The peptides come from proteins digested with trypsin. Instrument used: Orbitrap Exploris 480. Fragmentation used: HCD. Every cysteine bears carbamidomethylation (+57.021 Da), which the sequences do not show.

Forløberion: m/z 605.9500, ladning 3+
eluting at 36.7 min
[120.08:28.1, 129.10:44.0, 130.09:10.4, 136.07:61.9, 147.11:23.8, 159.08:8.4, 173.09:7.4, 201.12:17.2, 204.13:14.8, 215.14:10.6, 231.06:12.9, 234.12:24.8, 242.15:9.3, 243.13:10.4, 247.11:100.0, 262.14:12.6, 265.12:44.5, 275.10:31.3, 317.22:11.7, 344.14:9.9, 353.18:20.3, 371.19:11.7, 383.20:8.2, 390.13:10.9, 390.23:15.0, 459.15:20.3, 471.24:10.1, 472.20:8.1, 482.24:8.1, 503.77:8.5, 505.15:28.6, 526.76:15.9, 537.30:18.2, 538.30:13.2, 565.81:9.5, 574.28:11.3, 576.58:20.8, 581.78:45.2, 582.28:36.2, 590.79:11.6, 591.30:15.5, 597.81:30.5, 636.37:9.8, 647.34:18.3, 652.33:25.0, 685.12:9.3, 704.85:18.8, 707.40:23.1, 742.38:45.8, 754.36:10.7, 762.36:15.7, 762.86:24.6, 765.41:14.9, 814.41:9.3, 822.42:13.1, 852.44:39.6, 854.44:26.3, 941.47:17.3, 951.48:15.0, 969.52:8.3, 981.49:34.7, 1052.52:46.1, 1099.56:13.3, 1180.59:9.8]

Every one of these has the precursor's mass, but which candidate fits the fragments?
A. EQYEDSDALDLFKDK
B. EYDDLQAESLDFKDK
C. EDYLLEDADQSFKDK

Choice B (EYDDLQAESLDFKDK). Count the b and y ions that match: 6 for A, 16 for B and 5 for C.

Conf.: 0.99
Assignments:
120.08,imm F
129.10,y1-H2O
130.09,y1-NH3
136.07,imm Y
147.11,y1
201.12,int(SL)
231.06,int(DD)
242.15,int(LQ)
262.14,y2
265.12,a2
275.10,b2-H2O
383.20,y6++
390.13,b3-H2O
390.23,y3
472.20,int(DDLQ)
482.24,y8-H2O++
505.15,b4-H2O
526.76,y9++
537.30,y4
581.78,y10-H2O++
582.28,y10-NH3++
590.79,y10++
591.30,y10++ iso1
647.34,y11++
652.33,y5
704.85,y12++
762.36,y13++
762.86,y13++ iso1
765.41,y6
852.44,y7
981.49,y8
1052.52,y9
1180.59,y10